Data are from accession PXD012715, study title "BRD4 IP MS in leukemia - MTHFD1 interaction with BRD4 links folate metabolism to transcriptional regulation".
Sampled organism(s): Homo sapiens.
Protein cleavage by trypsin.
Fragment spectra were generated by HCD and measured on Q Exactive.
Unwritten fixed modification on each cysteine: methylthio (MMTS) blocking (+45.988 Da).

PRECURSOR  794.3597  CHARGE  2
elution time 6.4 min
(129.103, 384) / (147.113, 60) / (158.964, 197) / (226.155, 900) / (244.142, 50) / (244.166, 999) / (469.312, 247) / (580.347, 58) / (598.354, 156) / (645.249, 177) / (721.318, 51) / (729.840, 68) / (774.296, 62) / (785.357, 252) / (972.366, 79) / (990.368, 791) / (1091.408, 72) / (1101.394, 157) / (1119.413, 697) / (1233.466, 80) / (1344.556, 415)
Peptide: EERDDETDEPKPK (confidence 0.99)
Calculated mass: 1586.7060 Da
Share of listed intensity explained: 95%
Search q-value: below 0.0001
Source protein: Cell division cycle and apoptosis regulator protein 1 (CCAR1, Q8IX12)
Protein positions: 816-828
Residues the ladder does not order: E2-D5, T7-D8, P10-K11
Fragment annotation:
129.103 → y1-H2O
147.113 → y1
226.155 → y2-H2O
244.166 → y2
469.312 → y4
580.347 → y5-H2O
598.354 → y5
645.249 → b5
721.318 → b12++
729.840 → y12++
774.296 → b6
785.357 → precursor-H2O++
972.366 → b8-H2O
990.368 → b8
1091.408 → a9
1101.394 → b9-H2O
1119.413 → b9
1344.556 → b11